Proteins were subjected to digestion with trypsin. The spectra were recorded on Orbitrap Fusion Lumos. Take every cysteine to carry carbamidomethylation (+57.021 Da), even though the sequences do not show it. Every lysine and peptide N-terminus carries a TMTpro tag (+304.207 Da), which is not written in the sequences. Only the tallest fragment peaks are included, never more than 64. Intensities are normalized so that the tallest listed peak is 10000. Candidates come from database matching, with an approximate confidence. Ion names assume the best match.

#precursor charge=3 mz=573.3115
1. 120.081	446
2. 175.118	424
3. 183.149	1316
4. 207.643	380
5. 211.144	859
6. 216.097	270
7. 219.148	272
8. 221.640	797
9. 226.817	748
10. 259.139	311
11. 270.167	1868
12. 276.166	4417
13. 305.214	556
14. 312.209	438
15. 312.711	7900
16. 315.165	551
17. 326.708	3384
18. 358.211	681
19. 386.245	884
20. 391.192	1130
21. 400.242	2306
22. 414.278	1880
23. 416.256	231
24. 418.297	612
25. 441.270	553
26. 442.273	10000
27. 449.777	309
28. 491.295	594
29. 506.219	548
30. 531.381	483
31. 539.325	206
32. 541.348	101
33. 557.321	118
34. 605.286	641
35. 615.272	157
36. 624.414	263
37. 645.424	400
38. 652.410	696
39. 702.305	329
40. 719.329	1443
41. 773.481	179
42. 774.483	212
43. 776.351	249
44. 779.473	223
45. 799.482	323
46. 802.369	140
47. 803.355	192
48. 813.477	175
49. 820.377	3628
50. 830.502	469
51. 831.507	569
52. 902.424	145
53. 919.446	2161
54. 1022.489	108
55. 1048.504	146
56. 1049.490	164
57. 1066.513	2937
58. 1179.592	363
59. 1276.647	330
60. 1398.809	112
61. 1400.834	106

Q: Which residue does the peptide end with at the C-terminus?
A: It is arginine (R).

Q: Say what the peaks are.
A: 442.273 (b1), 276.166 (y2), 820.377 (y7), 326.708 (b3^2), 1066.513 (y9), 400.242 (b4^2), 919.446 (y8), 414.278 (a1), 270.167 (b2^2), 719.329 (y6), 183.149 (internal PL-28), 391.192 (y3), 211.144 (internal PL), 221.640 (b1^2), 652.410 (b3), 358.211 (internal PLF), 605.286 (y5), 491.295 (b6-18^2), 305.214 (cleaved tag), 506.219 (y4), 120.081 (F immonium), 175.118 (y1), 1179.592 (y10), 1276.647 (y11), 702.305 (y6-17), 799.482 (b4), 259.139 (y2-17), 449.777 (b5^2), 216.097 (internal TN), 624.414 (a3), 539.325 (b2), 803.355 (y7-17), 1049.490 (y9-17), 1048.504 (y9-18), 902.424 (y8-17), 802.369 (y7-18), 557.321 (b7^2)

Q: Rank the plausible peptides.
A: HPLFVTNVDDTR
Posterior probability: 99%
Probable co-eluting peptide: LLNQGPAQ, charge 2, m/z 572.84; its peaks: 315.165 (y3), 531.381 (b2), 645.424 (b3), 773.481 (b4), 830.502 (b5)